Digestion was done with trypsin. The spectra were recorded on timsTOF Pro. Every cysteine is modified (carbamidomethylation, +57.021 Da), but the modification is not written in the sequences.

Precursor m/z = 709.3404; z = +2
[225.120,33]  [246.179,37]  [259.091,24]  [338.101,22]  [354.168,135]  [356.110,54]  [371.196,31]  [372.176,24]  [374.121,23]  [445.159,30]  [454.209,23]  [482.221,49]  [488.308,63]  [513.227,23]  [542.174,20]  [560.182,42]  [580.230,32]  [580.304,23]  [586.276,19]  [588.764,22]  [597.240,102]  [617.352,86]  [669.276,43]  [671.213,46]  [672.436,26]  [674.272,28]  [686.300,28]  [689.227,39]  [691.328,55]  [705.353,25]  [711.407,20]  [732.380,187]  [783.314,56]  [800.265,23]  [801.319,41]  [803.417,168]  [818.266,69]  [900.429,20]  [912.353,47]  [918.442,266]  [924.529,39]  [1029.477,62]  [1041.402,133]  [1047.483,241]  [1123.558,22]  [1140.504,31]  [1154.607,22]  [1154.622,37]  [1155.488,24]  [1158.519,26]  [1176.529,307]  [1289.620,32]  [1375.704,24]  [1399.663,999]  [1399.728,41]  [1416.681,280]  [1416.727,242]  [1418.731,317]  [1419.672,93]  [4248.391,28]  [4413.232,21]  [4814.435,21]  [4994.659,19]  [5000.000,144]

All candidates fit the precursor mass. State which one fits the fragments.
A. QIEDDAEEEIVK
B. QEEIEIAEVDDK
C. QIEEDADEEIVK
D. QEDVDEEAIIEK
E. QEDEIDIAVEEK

Best fit: C

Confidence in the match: 0.99
Ions assigned:
- 225.120: b2-NH3
- 246.179: y2
- 259.091: internal EE
- 354.168: b3-NH3
- 356.110: internal EED-H2O
- 371.196: b3
- 372.176: internal IEE
- 374.121: internal EED
- 445.159: internal EEDA
- 482.221: b4-H2O
- 488.308: y4
- 588.764: y10++
- 617.352: y5
- 669.276: b6-NH3
- 686.300: b6
- 732.380: y6
- 783.314: b7-H2O
- 801.319: b7
- 803.417: y7
- 900.429: y8-H2O
- 912.353: b8-H2O
- 918.442: y8
- 1029.477: y9-H2O
- 1041.402: b9-H2O
- 1047.483: y9
- 1155.488: b10-NH3
- 1158.519: y10-H2O
- 1176.529: y10
- 1289.620: y11